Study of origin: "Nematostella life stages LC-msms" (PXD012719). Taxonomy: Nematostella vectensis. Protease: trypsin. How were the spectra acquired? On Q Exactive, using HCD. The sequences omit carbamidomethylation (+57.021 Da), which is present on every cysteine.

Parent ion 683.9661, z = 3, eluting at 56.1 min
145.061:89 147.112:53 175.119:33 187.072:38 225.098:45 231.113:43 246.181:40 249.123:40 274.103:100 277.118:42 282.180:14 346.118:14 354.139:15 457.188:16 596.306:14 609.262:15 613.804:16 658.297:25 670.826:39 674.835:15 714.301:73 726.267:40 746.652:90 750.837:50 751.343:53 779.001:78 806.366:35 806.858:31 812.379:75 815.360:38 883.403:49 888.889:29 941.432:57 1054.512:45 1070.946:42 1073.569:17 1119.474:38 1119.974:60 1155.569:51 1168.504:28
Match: SGEFECNATLEGHENEVK (prob. 0.99)
PTMs: only the fixed ones; Elemental formula: C84H128N24O34S; Calculated mass: 2048.8745 Da; Error: +0.9 ppm; Measured neutral mass: 2048.876 Da
Fragment matches: 145.061 b2 | 147.112 y1 | 187.072 internal-GE | 246.181 y2 | 249.123 internal-EF-CO | 274.103 b3 | 277.118 internal-EF | 346.118 internal-CNA | 613.804 y11(2+) | 670.826 y12(2+) | 750.837 y13(2+) | 751.343 y13(2+) iso1 | 806.366 y14-H2O(2+) | 806.858 y14-NH3(2+) | 812.379 y7 | 815.360 y14(2+) | 888.889 y15(2+) | 941.432 y8 | 1054.512 y9 | 1155.569 y10